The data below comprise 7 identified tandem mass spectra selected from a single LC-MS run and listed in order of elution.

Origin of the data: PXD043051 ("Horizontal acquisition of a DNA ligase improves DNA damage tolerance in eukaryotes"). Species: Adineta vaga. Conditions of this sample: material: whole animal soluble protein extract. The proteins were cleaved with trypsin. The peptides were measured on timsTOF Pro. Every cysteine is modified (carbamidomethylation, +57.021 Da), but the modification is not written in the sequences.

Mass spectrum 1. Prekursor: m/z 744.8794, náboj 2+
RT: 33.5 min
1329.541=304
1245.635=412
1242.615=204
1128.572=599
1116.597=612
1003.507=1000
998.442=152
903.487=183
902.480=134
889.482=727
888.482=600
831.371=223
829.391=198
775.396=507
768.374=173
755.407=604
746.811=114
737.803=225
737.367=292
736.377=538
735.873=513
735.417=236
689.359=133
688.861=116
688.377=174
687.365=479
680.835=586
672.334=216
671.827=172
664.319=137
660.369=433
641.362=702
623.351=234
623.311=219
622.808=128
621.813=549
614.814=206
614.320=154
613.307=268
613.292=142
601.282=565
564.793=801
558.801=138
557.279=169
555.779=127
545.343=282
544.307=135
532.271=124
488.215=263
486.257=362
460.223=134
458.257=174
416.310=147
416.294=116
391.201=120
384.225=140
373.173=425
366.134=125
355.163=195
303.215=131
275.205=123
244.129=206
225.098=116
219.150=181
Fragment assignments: 244.129: b2, 303.215: y2, 355.163: b3-H2O, 373.173: b3, 416.294: y3, 486.257: b4, 545.343: y4, 558.801: y9(2+), 601.282: b5, 614.320: y10-H2O(2+), 614.814: y10-NH3(2+), 623.311: y10(2+), 660.369: y5, 671.827: b11(2+), 672.334: b11(2+) 13C, 687.365: y11(2+), 735.873: p-H2O(2+), 736.377: p-NH3(2+), 775.396: y6, 829.391: b7, 888.482: y7, 1003.507: y8, 1116.597: y9, 1245.635: y10
Leading candidate: DKEIDLDDELRK (very high, 99%)
Formula: C62H105N17O25; Stretches of unproven order: none

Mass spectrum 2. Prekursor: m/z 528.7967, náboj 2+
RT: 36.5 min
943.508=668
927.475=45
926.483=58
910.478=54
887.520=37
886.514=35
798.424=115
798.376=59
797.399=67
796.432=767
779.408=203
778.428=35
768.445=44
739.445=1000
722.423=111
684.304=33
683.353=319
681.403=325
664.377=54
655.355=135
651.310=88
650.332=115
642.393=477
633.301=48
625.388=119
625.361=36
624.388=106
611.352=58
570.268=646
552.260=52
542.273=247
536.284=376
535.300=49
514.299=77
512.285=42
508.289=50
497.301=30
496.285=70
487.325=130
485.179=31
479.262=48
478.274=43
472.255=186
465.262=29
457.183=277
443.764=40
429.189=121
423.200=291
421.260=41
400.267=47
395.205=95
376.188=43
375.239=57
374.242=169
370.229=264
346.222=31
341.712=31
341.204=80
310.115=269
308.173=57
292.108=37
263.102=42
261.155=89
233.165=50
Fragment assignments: 233.165: a2, 261.155: b2, 263.102: internal FD, 308.173: internal GHI, 310.115: internal DGH, 341.204: y6(2+), 374.242: y3, 376.188: b3, 421.260: internal GHIL, 423.200: internal DGHI, 457.183: internal FDGH, 472.255: y8(2+), 478.274: internal HILN, 487.325: y4, 542.273: a5, 552.260: b5-H2O, 570.268: b5, 624.388: y5, 655.355: a6, 664.377: y6-NH3, 681.403: y6, 683.353: b6, 768.445: a7, 778.428: b7-H2O, 779.408: y7-NH3, 796.432: b7, 910.478: b8, 926.483: y8-NH3, 943.508: y8
Leading candidate: LFDGHILNK (very high, 99%)
Formula: C49H77N13O13; Stretches of unproven order: none

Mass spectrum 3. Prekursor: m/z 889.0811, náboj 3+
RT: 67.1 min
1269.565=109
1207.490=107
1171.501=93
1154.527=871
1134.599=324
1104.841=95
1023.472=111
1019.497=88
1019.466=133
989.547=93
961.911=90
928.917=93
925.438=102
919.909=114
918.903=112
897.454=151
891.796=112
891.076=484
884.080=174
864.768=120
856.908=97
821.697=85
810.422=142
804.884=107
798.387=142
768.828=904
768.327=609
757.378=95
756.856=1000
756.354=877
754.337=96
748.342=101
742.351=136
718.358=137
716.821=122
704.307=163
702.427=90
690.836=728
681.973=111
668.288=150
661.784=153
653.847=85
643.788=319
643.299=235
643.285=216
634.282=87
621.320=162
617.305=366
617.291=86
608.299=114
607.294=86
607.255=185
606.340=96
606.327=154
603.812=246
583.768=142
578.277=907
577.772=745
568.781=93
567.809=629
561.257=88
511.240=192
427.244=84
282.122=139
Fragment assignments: 577.772: y11(2+), 578.277: y11(2+) 13C, 608.299: b11-H2O(2+), 617.305: b11(2+), 621.320: b5, 634.282: y12-H2O(2+), 643.285: y12(2+), 643.788: y12(2+) 13C, 690.836: b12(2+), 716.821: y13(2+), 756.354: b13(2+), 756.856: b13(2+) 13C, 757.378: b7-H2O, 804.884: b14(2+), 810.422: y8, 897.454: y9, 919.909: b16-NH3(2+), 1019.466: b9, 1154.527: y11
Leading candidate: KCGFKPGEDTIFMPCSGMSGAFLK (high, 90%)
Formula: C117H181N29O34S4; Stretches of unproven order: K1-K5, P6-D9, T10-I11, G17-K24

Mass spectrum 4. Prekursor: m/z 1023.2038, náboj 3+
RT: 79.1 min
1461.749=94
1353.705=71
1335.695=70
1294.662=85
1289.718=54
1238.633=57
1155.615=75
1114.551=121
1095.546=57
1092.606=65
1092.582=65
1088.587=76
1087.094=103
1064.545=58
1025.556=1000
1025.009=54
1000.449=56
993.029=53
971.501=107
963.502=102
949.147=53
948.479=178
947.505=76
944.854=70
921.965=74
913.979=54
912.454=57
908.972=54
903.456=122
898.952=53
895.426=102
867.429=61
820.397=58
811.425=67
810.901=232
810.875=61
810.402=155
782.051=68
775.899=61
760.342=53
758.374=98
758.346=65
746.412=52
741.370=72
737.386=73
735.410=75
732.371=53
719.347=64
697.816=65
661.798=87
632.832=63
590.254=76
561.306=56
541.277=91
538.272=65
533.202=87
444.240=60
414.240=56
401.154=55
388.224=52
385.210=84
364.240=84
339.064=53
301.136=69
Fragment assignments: 364.240: b3, 538.272: y9-NH3(2+), 632.832: y11(2+), 661.798: b11(2+), 758.374: b6, 810.402: b14(2+), 810.901: b14(2+) 13C, 867.429: a7, 895.426: b7, 1087.094: y20(2+), 1092.582: y9, 1155.615: y21(2+), 1294.662: b23(2+), 1335.695: y12
Leading candidate: ILHCAYHPTDNIIAIATAHNLFTYVAK (high, 90%)
Formula: C141H215N37O38S; Stretches of unproven order: I1-H3, C4-Y6, P8-N11, I12-A14, T17-A18, H19-T23, Y24-K27

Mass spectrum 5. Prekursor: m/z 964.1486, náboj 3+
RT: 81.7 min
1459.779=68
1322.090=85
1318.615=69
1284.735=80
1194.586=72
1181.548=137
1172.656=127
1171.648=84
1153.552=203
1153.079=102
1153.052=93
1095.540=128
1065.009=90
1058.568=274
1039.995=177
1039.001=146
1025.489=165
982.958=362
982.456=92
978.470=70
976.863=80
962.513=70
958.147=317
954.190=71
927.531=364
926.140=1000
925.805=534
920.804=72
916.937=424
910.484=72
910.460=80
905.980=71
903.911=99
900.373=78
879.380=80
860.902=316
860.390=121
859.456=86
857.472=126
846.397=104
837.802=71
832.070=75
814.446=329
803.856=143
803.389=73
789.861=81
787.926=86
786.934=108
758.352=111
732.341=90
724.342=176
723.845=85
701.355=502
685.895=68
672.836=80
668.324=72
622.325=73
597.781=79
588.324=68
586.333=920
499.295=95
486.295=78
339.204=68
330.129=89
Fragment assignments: 499.295: y4, 586.333: y5, 701.355: y6, 723.845: b13(2+), 803.856: b14(2+), 814.446: y7, 860.390: b15(2+), 905.980: y15(2+), 910.484: y8-NH3, 916.937: b16(2+), 925.805: y24(3+), 926.140: y24(3+) 13C, 927.531: y8, 958.147: p-H2O(3+), 962.513: y16(2+), 982.456: b17(2+), 1039.001: b18(2+), 1058.568: y9, 1095.540: b19(2+), 1153.052: b20(2+), 1153.552: a11, 1171.648: y10, 1181.548: b11, 1284.735: y11, 1318.615: b12
Leading candidate: DPNSNARPDITHQCLLMLLDSPLNR (very high, 99%)
Formula: C121H200N38O40S2; Stretches of unproven order: P2-D9, P22-R25

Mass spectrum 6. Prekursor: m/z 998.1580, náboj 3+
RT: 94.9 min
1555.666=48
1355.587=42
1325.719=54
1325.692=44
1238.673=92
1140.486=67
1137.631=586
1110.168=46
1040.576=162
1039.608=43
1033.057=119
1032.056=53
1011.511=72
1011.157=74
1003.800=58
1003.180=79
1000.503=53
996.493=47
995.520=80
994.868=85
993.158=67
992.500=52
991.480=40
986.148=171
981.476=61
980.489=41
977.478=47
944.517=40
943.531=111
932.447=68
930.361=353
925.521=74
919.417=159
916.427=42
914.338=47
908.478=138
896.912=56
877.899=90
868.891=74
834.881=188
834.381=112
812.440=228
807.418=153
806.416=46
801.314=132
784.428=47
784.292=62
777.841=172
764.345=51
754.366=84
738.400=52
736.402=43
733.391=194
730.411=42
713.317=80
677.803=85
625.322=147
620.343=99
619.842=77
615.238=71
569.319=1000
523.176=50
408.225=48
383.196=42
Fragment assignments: 383.196: internal STPP, 408.225: y3, 569.319: y10(2+), 615.238: b6, 619.842: y11(2+), 620.343: y11(2+) 13C, 625.322: internal PIDVAE, 733.391: y6, 784.292: b7-NH3, 784.428: y14(2+), 801.314: b7, 925.521: y8-H2O, 930.361: b8, 943.531: y8, 1032.056: y19(2+), 1040.576: y9, 1137.631: y10, 1140.486: b10, 1238.673: y11, 1325.719: y12
Leading candidate: AGNENEWEPIDVAELSTPPPLPEVFNK (high, 90%)
Formula: C135H202N32O45; Protein match: Ubiquitin-like domain-containing protein (BJG266_LOCUS2760, A0A813P2M6); Stretches of unproven order: A1-E6, P9-I10, D11-A13, E14-L15, P20-L21, P22-V24, F25-K27

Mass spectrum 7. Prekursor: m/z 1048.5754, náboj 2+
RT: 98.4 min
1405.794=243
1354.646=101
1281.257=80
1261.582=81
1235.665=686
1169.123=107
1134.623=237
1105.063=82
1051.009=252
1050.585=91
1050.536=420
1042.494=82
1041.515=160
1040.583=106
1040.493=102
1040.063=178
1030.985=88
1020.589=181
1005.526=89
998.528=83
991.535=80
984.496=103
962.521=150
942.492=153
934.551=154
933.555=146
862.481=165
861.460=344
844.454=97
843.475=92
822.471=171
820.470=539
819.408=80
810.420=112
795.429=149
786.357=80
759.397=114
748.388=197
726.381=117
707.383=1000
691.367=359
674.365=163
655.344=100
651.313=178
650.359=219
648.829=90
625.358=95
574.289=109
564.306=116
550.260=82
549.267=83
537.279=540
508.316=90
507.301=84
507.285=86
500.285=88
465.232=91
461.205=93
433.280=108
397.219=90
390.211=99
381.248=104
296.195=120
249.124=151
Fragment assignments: 249.124: internal TF, 296.195: b3-H2O, 390.211: y3, 537.279: y4, 650.359: y5, 691.367: b6, 707.383: y6, 748.388: b7, 759.397: y14-NH3(2+), 820.470: y7, 843.475: b8-H2O, 861.460: b8, 933.555: y8, 934.551: y8 13C, 942.492: y17(2+), 962.521: b9, 1020.589: y9, 1040.063: p-NH3(2+), 1134.623: y10, 1235.665: y11, 1405.794: y13
Leading candidate: LVTFTEGITNSILGLFNTR (very high, 99%)
Formula: C95H154N24O29; Stretches of unproven order: L1-V2, T3-E6, N17-R19